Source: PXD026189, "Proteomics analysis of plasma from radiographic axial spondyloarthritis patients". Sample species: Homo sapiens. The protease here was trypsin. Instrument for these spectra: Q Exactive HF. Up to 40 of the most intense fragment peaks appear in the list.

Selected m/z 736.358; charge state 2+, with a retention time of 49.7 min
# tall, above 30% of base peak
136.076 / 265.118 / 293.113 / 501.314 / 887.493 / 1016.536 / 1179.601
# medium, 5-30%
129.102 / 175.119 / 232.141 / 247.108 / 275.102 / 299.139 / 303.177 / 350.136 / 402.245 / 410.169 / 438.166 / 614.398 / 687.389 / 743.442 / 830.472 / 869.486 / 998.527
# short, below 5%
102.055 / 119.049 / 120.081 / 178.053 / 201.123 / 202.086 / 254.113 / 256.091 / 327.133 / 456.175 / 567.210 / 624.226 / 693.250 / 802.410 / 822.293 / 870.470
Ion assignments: 175.119 = y1+, 232.141 = y2+, 303.177 = y3+, 402.245 = y4+, 501.314 = y5+, 614.398 = y6+, 743.442 = y7+, 830.472 = y8+, 887.493 = y9+, 1016.536 = y10+, 1179.601 = y11+, 293.113 = b2+, 456.175 = b3+, 869.486 = y9-H2O+, 870.470 = y9-NH3+, 998.527 = y10-H2O+, 275.102 = b2-H2O+, 438.166 = b3-H2O+, 567.210 = b4-H2O+, 624.226 = b5-H2O+, 102.055 = a1+, 265.118 = a2+, 299.139 = internal YY-CO, 327.133 = internal YY, 350.136 = internal YEG, 136.076 = imm Y
Candidate sequences:
- Q[Deamidated]YYEGSEIVVAGR: 0.99
Modifications: deamidation on Q1
Elemental formula: C65H98N16O23
Explained intensity: 91%
Bond coverage: 11 of 12
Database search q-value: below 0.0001
Source protein: Inter-alpha-trypsin inhibitor heavy chain H1 (ITIH1, P19827)
Taxon: Homo sapiens